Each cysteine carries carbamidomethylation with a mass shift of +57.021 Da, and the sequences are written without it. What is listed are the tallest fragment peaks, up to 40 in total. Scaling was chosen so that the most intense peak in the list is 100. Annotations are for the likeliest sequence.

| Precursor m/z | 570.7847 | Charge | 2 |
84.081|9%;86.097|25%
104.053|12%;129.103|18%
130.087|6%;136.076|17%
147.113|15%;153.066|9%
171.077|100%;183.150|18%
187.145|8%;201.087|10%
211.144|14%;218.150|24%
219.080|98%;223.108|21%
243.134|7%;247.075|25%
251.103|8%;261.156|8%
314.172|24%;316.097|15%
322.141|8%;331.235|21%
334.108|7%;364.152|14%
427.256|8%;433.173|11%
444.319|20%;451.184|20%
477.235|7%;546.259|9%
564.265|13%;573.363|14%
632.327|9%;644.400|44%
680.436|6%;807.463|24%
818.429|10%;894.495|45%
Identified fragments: {"y1 +K": 147.11, "y2 +A": 218.15, "y3 +L": 331.24, "y4 +L": 444.32, "y5 +E": 573.36, "y6 +A": 644.40, "y7 +Y": 807.46, "y8 +S": 894.50, "b2 +DM": 247.08, "b3 +S": 334.11, "y1-H2O": 129.10, "y1-NH3": 130.09, "b3-H2O": 316.10, "a2": 219.08, "internal AE": 201.09, "internal SY-CO": 223.11, "internal EL": 243.13, "internal SY": 251.10, "internal AEL": 314.17, "internal SYA": 322.14, "internal YAE": 364.15, "internal AELL": 427.26, "internal SYAE": 451.18, "internal YAEL": 477.24, "Imm-K-NH3": 84.08, "Imm-L/I": 86.10, "Imm-M": 104.05, "Imm-Y": 136.08}
Peptide matches: {"DMSYAELLAK": "very strong, 99%"}
Modifications: none; Calculated mass: 1139.5533 Da; Mass error: +1.4 ppm; Matched intensity: 73%; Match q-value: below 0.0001; From protein: Large ribosomal subunit protein uL29 (rpmC, A0A0B7GXN8); Position in protein: 8-17; Precursor neutral mass: 1139.555 Da

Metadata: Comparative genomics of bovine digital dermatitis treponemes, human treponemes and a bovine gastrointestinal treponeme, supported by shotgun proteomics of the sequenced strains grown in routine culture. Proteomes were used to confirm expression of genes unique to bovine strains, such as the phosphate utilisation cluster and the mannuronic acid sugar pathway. Experimental condition: organism: Treponema phagedenis; material: cell pellet. Digestion protease: trypsin. Instrument = Q Exactive.